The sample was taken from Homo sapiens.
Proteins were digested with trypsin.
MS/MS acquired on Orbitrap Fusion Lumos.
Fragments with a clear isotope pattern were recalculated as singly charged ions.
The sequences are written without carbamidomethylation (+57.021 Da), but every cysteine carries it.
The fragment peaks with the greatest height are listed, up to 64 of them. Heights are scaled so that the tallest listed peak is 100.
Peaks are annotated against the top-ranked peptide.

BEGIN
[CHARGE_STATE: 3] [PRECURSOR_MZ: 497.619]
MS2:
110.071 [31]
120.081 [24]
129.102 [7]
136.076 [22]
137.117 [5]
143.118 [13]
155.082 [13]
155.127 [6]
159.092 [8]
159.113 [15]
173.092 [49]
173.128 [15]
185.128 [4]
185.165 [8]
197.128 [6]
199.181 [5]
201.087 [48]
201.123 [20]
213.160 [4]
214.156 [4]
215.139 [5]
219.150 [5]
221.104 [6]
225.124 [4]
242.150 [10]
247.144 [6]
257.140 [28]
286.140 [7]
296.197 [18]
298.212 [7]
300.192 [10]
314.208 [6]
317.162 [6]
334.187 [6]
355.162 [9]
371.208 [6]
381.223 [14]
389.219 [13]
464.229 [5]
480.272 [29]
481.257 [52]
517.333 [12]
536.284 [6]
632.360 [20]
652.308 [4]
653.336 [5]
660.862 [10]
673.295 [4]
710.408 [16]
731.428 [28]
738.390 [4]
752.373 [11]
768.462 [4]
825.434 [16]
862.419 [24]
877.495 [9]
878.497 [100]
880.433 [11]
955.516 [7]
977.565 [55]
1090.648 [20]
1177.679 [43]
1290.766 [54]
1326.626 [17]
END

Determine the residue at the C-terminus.
That is lysine (K).

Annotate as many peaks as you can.
- 155.127: y1 +K[Label:13C(6)15N(2)]
- 381.223: y3 +PE
- 517.333: y4 +K[Label:13C(6)15N(2)]
- 632.360: y5 +D
- 731.428: y6 +V
- 878.497: y7 +F
- 977.565: y8 +V
- 1090.648: y9 +L
- 1177.679: y10 +S
- 1290.766: y11 +L
- 710.408: y12^2 +E
- 201.087: b2 +AE
- 137.117: y1-H2O
- 173.092: a2
- 173.128: internal LS-CO
- 185.165: internal LV-CO
- 201.123: internal LS
- 213.160: internal LV
- 219.150: internal VF-CO
- 247.144: internal VF
- 296.197: internal LSL-H2O
- 300.192: internal SLV
- 314.208: internal LSL
- 120.081: immonium F

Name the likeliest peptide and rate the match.
AELSLVFVDK[Label:13C(6)15N(2)]PEK[Label:13C(6)15N(2)]
ID confidence: 99%
Not ruled out: none in contention

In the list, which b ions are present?
b2.

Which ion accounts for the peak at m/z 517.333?
Ion y4 is the peak at m/z 517.333: the last 4 residues (KPEK), charge 1+.

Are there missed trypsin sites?
The peptide contains none.

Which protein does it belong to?
Long-chain-fatty-acid--CoA ligase 1 (ACSL1, P33121), residues 193 to 205.